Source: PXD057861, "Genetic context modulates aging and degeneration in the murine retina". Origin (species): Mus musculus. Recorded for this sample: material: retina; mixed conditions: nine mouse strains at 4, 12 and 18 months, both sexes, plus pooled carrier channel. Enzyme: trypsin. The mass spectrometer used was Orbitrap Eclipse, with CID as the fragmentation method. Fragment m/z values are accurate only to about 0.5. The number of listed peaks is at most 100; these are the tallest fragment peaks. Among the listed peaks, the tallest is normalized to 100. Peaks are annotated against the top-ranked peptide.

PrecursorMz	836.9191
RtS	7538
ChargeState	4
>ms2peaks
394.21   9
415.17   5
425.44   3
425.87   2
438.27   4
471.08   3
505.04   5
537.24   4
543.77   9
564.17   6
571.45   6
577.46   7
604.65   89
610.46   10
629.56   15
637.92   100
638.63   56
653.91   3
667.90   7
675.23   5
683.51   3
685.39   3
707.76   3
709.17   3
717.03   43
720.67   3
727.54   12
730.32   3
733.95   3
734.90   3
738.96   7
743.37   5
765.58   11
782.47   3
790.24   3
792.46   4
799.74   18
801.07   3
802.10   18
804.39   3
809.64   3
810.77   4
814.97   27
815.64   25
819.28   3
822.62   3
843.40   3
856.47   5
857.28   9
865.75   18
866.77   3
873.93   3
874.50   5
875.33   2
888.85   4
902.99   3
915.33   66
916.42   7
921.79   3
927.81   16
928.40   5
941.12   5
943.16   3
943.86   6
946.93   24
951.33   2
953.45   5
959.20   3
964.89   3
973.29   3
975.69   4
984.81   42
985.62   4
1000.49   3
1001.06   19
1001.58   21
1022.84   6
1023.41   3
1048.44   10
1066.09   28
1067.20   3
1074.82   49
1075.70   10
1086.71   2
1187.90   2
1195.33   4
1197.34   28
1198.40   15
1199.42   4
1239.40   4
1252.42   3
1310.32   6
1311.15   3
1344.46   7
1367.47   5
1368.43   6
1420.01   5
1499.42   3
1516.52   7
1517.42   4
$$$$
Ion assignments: y3 +DEM 394.21; y5 +GL 564.17; y6 +Y 727.54; y10 1197.34; y11 +F 1344.46; y13 +GD 1516.52; b4 743.37; b6(2+) +VK[TMTpro] 637.92; b9(2+) +PSA 765.58; b10(2+) +V 814.97; b11(2+) +T 865.75; b12(2+) +V 915.33; b14(2+) +GD 1001.06; b15(2+) +F 1074.82; b15-NH3(2+) or b15-H2O(2+) 1066.09; y10 13C 1198.40; y13 13C 1517.42
Proposed sequence: [TMTpro]-YGAFVK[TMTpro]PSAVTVGDFPEEDYGLDEM
Conf.: confident, 99%
Modified residues: a TMTpro tag on the N-terminus and a TMTpro tag on K6
Precursor error: +0.5 ppm
Explained intensity: 38%
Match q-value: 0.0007
Species: Mus musculus